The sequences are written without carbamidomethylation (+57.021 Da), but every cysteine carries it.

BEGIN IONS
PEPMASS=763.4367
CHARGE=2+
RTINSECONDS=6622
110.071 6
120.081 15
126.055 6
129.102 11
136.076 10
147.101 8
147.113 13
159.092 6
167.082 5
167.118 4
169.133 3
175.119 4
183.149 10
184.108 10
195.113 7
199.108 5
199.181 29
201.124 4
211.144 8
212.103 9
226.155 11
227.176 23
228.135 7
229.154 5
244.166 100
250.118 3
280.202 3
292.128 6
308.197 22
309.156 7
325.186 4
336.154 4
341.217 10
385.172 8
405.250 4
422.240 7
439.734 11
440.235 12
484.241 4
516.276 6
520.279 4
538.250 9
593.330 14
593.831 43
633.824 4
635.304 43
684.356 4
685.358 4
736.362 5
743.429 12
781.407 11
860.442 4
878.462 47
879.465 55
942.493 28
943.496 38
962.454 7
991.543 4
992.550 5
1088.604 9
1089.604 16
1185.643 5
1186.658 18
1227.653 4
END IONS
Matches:
  LLNPPLPPPVEDPK, secure
Calculated mass: 1524.8552 Da | Mass error: +2.4 ppm | Matched intensity: 50% | Bonds covered: 9 of 13 | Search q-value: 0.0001 | Species: Chlamydomonas reinhardtii | Precursor neutral mass: 1524.859 Da
Peak annotations: 129.102 is y1-H2O; 147.113 is y1; 199.181 is a2; 226.155 is y2-H2O; 227.176 is b2; 244.166 is y2; 308.197 is int(PPL); 309.156 is int(NPP); 325.186 is int(LNP); 341.217 is b3; 405.250 is int(PPLP); 422.240 is int(LNPP); 439.734 is y8(2+); 520.279 is int(PPPVE); 538.250 is int(PPVED); 593.330 is y11(2+); 635.304 is int(PPPVED); 684.356 is y6; 781.407 is y7; 860.442 is y8-H2O; 878.462 is y8; 991.543 is y9; 992.550 is y9 M+1; 1088.604 is y10; 1185.643 is y11

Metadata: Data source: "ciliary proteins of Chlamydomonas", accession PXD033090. Sampled organism(s): Chlamydomonas reinhardtii. The sample was digested using trypsin. Fragmentation was carried out by HCD, with Q Exactive HF as the instrument.